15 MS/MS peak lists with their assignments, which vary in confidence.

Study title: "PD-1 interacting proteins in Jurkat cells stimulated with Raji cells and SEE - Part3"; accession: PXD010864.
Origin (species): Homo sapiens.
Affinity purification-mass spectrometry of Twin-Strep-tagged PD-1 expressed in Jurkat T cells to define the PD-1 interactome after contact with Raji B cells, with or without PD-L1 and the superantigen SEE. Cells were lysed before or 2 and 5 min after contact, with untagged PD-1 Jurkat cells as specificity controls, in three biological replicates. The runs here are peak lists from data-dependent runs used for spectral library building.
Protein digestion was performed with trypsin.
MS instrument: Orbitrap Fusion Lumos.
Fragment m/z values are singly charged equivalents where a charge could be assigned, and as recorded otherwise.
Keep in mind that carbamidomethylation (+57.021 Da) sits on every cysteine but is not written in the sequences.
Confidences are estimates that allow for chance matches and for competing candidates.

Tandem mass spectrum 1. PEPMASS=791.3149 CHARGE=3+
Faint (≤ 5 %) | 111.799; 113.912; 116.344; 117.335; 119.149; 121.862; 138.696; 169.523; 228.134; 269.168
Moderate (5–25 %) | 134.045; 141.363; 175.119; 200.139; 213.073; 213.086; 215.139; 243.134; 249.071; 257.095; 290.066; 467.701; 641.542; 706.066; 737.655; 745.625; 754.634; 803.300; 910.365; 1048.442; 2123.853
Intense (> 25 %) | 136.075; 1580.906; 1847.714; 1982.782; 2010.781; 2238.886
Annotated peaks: nothing assigned
Interpretation: none found

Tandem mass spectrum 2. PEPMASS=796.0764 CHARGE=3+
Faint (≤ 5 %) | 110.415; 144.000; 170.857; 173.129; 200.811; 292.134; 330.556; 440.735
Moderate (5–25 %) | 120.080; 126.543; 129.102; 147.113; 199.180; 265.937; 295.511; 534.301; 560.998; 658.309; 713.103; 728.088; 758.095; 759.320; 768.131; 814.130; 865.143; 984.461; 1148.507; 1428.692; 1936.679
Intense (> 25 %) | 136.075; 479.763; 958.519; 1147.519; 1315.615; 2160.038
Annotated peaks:
ion	m/z
y1	147.11
y9	958.52
y9^2	479.76
y20	2160.04
b9	984.46
b10	1147.52
b12	1315.62
b13	1428.69
y1-H2O	129.10
a2	199.18
Imm-F	120.08
Imm-Y	136.08
Interpretation: LLSSAFDEVYPALPSDVQTAIK + a sodium ion in place of a proton (+21.982 Da) (site open) 40%

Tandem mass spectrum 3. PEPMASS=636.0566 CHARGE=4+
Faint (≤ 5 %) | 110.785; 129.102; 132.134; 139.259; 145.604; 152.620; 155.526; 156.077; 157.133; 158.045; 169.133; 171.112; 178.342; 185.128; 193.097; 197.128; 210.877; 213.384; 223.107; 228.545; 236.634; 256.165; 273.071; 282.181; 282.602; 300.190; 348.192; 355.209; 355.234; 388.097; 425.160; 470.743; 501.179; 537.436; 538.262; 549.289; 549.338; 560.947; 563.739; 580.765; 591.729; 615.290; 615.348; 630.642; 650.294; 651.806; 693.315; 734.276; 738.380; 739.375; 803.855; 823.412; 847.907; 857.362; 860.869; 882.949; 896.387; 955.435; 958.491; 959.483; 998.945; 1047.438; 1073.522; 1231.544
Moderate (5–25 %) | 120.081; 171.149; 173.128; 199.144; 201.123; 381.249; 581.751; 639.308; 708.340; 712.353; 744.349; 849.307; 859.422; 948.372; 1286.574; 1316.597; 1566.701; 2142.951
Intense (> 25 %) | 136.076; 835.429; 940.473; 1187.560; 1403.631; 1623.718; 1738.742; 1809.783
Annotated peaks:
ion	m/z
y3	355.21
y5	549.29
y6	712.35
y7	859.42
y8	958.49
y9	1073.52
y10	1187.56
y11	1316.60
y12	1403.63
y13	1566.70
y14	1623.72
y15	1738.74
y16	1809.78
y19	2142.95
b2	199.14
b3	300.19
y1-H2O	129.10
y2-NH3	201.12
y11-NH3^2	650.29
y12-H2O^2	693.32
y14-NH3^2	803.86
y15-H2O^2	860.87
y16-H2O^2	896.39
b3-H2O	282.18
b4-H2O	381.25
b6-H2O	615.35
a2	171.15
int(VA)	171.11
int(TVF)	348.19
Imm-F	120.08
Imm-Y	136.08
Interpretation: VVTVFSVADGYSENN(+0.98)VFYGHHAK 80%; VVTVFSVADGYSEN(+0.98)NVFYGHHAK 15%

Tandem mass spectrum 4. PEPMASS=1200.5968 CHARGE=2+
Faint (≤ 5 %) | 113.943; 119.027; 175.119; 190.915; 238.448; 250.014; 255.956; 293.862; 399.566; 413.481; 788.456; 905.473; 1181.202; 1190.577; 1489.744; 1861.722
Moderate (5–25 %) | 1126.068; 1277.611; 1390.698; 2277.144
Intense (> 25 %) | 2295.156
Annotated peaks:
ion	m/z
y1	175.12
y7	905.47
y10	1277.61
y11	1390.70
precursor-H2O^2	1190.58
Interpretation: ILPRM(+15.99)HEDINEEWISDKTR as its M+2 isotope 60%

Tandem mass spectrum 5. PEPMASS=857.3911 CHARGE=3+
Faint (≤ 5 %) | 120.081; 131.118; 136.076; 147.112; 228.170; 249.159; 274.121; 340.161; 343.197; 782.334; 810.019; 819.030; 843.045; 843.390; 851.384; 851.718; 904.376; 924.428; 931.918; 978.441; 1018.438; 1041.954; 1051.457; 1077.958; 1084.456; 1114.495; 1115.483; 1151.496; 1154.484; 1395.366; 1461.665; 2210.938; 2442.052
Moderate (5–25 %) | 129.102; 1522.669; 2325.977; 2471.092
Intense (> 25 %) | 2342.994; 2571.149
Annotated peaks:
ion	m/z
y1	147.11
y19^2	1114.50
y20	2342.99
y21	2471.09
b2	228.17
b3	343.20
b15^2	843.39
y1-H2O	129.10
y18-NH3^2	1041.95
y19-NH3	2210.94
y20-NH3	2325.98
precursor-H2O^3	851.38
precursor-NH3^3	851.72
Interpretation: VKDQEEELDEQAGTIQMLEQAK plus a calcium ion in place of two protons (+37.947 Da), site not determined 40%

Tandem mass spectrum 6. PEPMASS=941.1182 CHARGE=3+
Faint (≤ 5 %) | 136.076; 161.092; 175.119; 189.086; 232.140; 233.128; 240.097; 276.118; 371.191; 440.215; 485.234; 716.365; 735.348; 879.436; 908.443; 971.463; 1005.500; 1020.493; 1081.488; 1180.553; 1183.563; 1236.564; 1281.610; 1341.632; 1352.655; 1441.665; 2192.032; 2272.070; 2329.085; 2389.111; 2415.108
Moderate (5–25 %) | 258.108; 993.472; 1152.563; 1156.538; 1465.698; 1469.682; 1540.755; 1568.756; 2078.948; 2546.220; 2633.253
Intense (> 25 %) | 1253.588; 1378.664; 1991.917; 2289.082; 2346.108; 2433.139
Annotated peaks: nothing assigned
Interpretation: no reliable match

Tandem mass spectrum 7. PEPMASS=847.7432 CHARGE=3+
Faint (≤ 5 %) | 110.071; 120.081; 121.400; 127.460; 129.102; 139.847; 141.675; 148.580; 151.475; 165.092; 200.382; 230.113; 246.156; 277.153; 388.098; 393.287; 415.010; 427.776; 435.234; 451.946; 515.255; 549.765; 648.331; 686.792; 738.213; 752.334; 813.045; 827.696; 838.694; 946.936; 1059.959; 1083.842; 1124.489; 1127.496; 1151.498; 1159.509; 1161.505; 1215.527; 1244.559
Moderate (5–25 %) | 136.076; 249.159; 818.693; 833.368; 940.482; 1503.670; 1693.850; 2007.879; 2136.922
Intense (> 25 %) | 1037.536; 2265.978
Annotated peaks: nothing assigned
Interpretation: none found

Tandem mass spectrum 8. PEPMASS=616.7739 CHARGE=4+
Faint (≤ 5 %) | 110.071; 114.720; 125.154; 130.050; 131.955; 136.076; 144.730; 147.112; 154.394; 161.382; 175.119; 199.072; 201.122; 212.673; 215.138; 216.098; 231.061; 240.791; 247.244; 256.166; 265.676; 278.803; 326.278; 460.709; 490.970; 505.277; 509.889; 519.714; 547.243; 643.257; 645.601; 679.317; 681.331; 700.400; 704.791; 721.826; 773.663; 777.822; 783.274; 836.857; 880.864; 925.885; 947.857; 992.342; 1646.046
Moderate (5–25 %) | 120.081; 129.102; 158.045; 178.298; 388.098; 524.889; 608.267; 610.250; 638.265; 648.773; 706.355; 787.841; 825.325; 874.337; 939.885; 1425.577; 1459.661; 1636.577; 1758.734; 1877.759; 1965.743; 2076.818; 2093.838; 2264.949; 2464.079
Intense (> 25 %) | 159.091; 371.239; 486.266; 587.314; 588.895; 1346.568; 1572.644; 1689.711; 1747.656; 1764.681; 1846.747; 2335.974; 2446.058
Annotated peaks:
ion	m/z
y1	175.12
y3	371.24
y4	486.27
y5	587.31
y6	700.40
y11^2	648.77
y12	1425.58
y13	1572.64
y14	1758.73
y19	2264.95
y20	2335.97
b5	505.28
b7	706.36
b14^2	825.33
b15	1764.68
b16	1877.76
b18	2093.84
y13-H2O^2	777.82
b15-NH3	1747.66
b15-NH3^2	874.34
b18-NH3	2076.82
precursor	2464.08
int(LT)	215.14
Imm-F	120.08
Imm-W	159.09
Interpretation: KASAFNSWFENAEEDLTDPVR with a calcium ion in place of two protons (+37.947 Da) (unlocalised) 90%

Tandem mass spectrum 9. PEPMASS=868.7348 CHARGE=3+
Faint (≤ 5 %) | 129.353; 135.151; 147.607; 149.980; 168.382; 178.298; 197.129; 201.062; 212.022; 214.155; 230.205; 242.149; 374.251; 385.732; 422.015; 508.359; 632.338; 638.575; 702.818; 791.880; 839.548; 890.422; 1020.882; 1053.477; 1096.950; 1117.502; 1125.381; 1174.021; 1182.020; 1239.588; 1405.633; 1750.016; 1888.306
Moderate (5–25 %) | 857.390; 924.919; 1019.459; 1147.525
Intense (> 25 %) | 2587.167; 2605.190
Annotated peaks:
ion	m/z
y3	374.25
y5	632.34
y7	890.42
y8	1019.46
y9	1147.53
y11^2	702.82
y18^2	1117.50
y19^2	1182.02
b2	242.15
a2	214.16
Interpretation: QLEEEKN(+0.98)SLQEQQEEEEEARK 50%; QLEEEKNSLQ(+0.98)EQQEEEEEARK 30%

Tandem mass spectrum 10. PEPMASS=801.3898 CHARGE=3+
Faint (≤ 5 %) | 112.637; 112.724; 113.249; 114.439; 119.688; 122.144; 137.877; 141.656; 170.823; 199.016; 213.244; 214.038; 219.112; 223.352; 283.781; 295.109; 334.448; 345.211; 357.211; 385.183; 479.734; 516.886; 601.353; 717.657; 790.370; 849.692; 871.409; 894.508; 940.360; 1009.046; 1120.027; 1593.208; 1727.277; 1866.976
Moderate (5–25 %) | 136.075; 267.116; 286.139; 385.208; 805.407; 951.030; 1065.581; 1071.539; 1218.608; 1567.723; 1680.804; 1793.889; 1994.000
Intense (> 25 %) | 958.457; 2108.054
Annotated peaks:
ion	m/z
y3	345.21
y7	805.41
y14	1567.72
y15	1680.80
y16	1793.89
y18	1994.00
y19	2108.05
b2	295.11
a2	267.12
Imm-Y	136.08
Interpretation: YMNSLLIGELSPEQPSFEPTK, carrying a sodium ion in place of a proton (+21.982 Da) at an undetermined site 30%

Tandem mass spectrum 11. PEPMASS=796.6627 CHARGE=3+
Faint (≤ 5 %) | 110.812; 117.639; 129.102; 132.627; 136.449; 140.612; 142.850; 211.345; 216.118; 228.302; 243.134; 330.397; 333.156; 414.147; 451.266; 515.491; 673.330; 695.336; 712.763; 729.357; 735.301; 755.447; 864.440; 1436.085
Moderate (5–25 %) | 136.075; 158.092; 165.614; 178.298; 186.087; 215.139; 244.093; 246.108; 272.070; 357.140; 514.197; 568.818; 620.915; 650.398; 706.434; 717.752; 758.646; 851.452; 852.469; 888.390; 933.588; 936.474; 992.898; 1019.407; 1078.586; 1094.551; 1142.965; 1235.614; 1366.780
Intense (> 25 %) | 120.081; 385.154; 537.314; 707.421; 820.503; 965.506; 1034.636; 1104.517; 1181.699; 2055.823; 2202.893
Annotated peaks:
ion	m/z
y3	451.27
y5	695.34
y7	936.47
y9	1094.55
y16^2	992.90
y17	2055.82
y18	2202.89
y19^3	758.65
b2	186.09
b3	333.16
y17-H2O^2	1019.41
a2	158.09
Imm-F	120.08
Imm-Y	136.08
Interpretation: NAFACFDEEATGTIQEDYLR and a calcium ion in place of two protons (+37.947 Da), position not fixed by the fragments 40%

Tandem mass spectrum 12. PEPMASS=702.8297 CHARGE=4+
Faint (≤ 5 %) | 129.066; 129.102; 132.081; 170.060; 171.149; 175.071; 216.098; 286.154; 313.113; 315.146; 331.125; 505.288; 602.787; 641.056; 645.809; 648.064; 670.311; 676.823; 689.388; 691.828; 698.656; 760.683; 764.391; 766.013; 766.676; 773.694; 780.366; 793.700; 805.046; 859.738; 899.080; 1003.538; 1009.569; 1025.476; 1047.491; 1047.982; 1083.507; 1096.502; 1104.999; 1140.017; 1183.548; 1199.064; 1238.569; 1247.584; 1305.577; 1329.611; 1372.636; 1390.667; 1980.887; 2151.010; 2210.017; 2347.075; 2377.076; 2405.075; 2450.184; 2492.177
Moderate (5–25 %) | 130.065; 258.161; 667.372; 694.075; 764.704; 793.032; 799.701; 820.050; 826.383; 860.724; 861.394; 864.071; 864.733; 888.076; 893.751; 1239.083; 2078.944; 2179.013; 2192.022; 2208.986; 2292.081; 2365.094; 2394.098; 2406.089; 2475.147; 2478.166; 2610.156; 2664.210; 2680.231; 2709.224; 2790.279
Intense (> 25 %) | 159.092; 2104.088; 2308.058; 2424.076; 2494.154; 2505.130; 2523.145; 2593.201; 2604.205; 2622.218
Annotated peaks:
ion	m/z
y20^2	1140.02
y2-H2O	258.16
Interpretation: LGAESANVCGSQQGRGQCTEVRADTR as its M+1 isotope 30%

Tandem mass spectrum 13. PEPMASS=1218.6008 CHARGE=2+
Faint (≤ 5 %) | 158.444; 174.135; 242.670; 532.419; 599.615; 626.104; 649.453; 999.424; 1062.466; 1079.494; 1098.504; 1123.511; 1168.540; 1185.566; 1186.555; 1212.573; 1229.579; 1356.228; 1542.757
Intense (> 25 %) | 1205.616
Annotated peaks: nothing assigned
Interpretation: no reliable match

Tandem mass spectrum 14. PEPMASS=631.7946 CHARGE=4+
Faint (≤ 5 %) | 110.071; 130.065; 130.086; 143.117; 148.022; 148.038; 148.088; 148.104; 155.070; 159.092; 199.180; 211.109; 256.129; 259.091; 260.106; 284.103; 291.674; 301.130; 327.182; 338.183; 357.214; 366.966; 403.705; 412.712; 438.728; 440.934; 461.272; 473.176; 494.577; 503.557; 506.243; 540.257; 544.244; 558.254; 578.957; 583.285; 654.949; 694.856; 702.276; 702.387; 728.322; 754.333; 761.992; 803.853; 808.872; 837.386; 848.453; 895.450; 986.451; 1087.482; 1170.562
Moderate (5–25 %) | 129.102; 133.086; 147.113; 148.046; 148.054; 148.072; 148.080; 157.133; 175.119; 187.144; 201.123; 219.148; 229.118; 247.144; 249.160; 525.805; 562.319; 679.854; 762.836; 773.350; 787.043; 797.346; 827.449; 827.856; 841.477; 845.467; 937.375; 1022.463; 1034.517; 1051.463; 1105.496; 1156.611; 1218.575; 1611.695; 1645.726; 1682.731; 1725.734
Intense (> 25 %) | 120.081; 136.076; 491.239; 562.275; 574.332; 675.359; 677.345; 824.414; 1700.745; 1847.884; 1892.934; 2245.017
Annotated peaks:
ion	m/z
y1	147.11
y4	461.27
y5	562.32
y6	677.35
y7	824.41
y7^2	412.71
y8	895.45
y11	1170.56
y15^2	827.86
y16	1725.73
b3	357.21
b13^2	728.32
b16	1700.75
y1-H2O	129.10
y1-NH3	130.09
y7-H2O^2	403.71
b6-H2O^2	327.18
b14-H2O^2	762.84
b15-H2O	1611.70
b16-H2O	1682.73
Imm-F	120.08
Interpretation: LKDLNSQADSLMTSSAFDTSQVK with a calcium ion in place of two protons (+37.947 Da); the site is not settled 90%

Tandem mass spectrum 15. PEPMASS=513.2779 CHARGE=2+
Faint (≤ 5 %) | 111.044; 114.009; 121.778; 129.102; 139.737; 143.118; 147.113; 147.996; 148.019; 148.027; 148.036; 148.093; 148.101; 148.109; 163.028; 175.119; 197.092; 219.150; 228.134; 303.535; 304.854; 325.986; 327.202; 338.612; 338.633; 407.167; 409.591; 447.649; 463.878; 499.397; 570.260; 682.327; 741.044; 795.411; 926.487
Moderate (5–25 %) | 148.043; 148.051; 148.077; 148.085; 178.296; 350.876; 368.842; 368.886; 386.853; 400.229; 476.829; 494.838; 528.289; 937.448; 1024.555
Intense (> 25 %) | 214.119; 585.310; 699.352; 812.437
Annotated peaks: nothing assigned
Interpretation: none found